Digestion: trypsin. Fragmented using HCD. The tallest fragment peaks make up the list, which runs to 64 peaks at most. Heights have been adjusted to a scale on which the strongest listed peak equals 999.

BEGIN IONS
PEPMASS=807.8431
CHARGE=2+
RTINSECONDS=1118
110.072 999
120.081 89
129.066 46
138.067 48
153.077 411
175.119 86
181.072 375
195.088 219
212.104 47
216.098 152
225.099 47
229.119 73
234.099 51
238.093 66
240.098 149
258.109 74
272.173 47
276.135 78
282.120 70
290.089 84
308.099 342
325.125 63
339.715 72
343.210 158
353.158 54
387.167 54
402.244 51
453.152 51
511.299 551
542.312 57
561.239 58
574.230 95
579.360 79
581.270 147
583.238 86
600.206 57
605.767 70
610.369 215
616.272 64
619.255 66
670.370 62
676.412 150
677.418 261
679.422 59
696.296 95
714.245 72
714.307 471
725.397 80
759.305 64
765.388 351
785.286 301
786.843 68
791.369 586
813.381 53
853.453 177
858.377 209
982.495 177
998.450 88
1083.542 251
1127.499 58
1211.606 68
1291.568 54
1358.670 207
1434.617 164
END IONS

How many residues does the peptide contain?
The peptide has 15 residues.

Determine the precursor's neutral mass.
1613.672 Da. Working: subtract the proton mass 1.00728 from the m/z, then multiply by 2.

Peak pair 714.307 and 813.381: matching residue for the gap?
The difference is 99.074, which corresponds to valine (V), residue mass 99.068.

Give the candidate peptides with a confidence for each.
* [+43.0058]-HGSYENAVHSGALDD (90%)

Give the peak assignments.
imm(H) 110.072, a1 153.077, b1 181.072, internal SGA 216.098, b2 238.093, internal HSG 282.120, b3 325.125, internal HSGA 353.158, b11-NH3++ 583.238, y7-H2O 696.296, b6-NH3 714.245, y7 714.307, b7-NH3 785.286, y8 813.381, y10 998.450, y11 1127.499, y14 1434.617

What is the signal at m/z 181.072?
At m/z 181.072: b1, corresponding to the first residue (H), charge 1+.

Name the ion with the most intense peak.
Identity of m/z 110.072: imm(H) - the immonium ion of histidine.

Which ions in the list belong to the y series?
y7, y8, y10, y11 and y14.

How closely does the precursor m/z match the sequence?
The expected m/z is 807.8426, making the error +0.6 ppm.